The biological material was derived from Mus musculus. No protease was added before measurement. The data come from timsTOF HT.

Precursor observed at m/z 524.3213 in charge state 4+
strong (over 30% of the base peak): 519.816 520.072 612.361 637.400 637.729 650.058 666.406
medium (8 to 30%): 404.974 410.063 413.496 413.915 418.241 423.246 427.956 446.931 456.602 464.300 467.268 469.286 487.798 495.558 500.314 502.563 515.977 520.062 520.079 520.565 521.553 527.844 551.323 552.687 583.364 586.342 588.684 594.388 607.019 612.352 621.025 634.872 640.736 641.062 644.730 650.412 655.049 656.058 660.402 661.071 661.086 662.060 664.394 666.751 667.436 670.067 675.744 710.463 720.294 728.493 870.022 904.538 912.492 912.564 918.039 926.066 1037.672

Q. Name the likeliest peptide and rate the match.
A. PSEKDRAKKNLVQRLALK - confident, 98%

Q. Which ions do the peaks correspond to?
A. 666.406 [y(17)(3+)]; 637.729 [y(16)(3+) M+1]; 650.058 [b(17)(3+)]; 520.072 [precursor-H2O(4+) M+1]; 637.400 [y(16)(3+)]; 612.361 [b(16)(3+)]; 519.816 [precursor-H2O(4+)]; 594.388 [y(15)(3+)]; 918.039 [b(16)(2+)]; 520.062 [precursor-NH3(4+)]; 423.246 [b(11)(3+)]; 912.492 [b(8)]; 588.684 [b(15)(3+)]; 728.493 [y(6)]; 527.844 [y(9)(2+)]

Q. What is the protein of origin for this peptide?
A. Aquaporin-9 (Aqp9, Q9JJJ3), residues 2 to 19.

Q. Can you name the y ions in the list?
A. y6, y9, y15, y16 and y17.